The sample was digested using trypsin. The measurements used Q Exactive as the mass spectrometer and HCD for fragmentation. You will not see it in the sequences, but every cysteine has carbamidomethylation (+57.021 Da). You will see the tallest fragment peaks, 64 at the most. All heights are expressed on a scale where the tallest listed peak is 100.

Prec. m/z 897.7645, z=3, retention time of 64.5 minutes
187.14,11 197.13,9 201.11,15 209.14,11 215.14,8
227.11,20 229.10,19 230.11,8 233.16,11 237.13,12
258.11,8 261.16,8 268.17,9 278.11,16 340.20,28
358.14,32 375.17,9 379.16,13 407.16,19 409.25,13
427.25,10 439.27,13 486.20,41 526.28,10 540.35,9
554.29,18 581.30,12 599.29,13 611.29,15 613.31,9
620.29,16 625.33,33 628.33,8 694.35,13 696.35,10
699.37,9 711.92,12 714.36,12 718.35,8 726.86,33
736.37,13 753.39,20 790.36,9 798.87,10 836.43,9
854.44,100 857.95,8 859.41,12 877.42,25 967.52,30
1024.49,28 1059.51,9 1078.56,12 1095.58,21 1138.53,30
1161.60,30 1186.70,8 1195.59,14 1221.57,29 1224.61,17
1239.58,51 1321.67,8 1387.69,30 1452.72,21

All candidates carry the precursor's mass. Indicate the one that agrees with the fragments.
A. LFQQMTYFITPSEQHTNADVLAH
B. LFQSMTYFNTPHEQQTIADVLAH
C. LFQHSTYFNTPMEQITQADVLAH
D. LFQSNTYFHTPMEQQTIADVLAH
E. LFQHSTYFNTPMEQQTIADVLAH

Answer: C, LFQHSTYFNTPMEQITQADVLAH. Matches among the b and y ions: 7 for A, 10 for B, 22 for C, 15 for D and 20 for E.

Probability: 99%
What each peak is: y2 (227.11) | y3 (340.20) | y4 (439.27) | y5 (554.29) | y6 (625.33) | y7 (753.39) | y8 (854.44) | y9 (967.52) | y10 (1095.58) | y11 (1224.61) | y13 (1452.72) | y13++ (726.86) | b2 (261.16) | b4 (526.28) | b5 (613.31) | b6 (714.36) | b7 (877.42) | b8 (1024.49) | b9 (1138.53) | b10 (1239.58) | b10++ (620.29) | b13++ (798.87) | y7-NH3 (736.37) | y8-H2O (836.43) | y10-NH3 (1078.56) | y13-NH3++ (718.35) | b6-H2O (696.35) | b7-H2O (859.41) | b10-H2O (1221.57) | b10-H2O++ (611.29) | b13-NH3++ (790.36) | a2 (233.16) | internal IT-CO (187.14) | internal IT-H2O (197.13) | internal PM-CO (201.11) | internal IT (215.14) | internal PM (229.10) | internal TQ (230.11) | internal EQ (258.11) | internal PME (358.14) | internal PMEQ (486.20) | internal PMEQI (599.29)